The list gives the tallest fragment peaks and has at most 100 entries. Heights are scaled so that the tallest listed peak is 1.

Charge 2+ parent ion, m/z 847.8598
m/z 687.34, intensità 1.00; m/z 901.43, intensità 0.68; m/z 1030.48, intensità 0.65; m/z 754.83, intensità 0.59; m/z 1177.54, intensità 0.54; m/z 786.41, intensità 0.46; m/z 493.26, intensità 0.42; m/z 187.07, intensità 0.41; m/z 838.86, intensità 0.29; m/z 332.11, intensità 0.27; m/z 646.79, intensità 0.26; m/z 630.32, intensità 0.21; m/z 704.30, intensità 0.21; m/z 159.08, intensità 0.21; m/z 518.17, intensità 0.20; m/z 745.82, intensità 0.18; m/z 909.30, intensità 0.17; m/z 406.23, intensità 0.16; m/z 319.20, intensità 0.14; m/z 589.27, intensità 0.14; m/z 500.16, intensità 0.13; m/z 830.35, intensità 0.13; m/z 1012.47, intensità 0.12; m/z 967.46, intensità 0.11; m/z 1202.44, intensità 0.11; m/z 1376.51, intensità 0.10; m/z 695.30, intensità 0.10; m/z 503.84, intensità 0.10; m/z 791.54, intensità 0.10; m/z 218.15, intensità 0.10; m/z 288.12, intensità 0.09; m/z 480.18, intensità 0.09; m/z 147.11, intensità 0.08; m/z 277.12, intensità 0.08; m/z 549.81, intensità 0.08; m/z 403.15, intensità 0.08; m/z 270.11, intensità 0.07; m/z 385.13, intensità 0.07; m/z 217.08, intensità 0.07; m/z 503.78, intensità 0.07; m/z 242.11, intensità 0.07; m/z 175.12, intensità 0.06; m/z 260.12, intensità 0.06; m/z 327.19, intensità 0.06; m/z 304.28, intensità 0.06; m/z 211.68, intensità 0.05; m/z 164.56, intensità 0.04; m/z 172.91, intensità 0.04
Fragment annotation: {"y1 +K": 147.11, "y2 +A": 218.15, "y3 +T": 319.20, "y4 +S": 406.23, "y5 +S": 493.26, "y6 +H": 630.32, "y7 +G": 687.34, "y8 +V": 786.41, "y9 +D": 901.43, "y10 +E": 1030.48, "y11 +F": 1177.54, "y11++": 589.27, "y12++ +D": 646.79, "y13++ +D": 704.30, "y14++ +T": 754.83, "b2 +DA": 187.07, "b3 +T": 288.12, "b4 +D": 403.15, "b5 +D": 518.17, "b8 +FED": 909.30, "b11 +VGH": 1202.44, "b13 +SS": 1376.51, "y10-H2O": 1012.47, "y13-H2O++": 695.30, "y14-H2O++": 745.82, "b3-H2O": 270.11, "b4-H2O": 385.13, "b5-H2O": 500.16, "a2": 159.08, "a3": 260.12, "parent-H2O++": 838.86, "int. TD": 217.08, "int. FE": 277.12, "int. TDD": 332.11}
Sequences that fit:
  DATDDFEDVGHSSTAK: 99%
PTMs: none
Theoretical neutral mass: 1693.7067 Da
Error: -1.0 ppm
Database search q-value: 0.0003
From protein: Cytochrome B5 isoform D (CYTB5-D, Q9ZWT2)
Protein positions: 54-69
Measured neutral mass: 1693.705 Da
Residues whose order the peaks leave open: D1-A2

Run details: The sample originates from Arabidopsis thaliana. Sample conditions: strain: PSB-D cell culture; material: cell suspension culture cells. The proteins had been digested by trypsin. Instrument for these spectra: Q Exactive.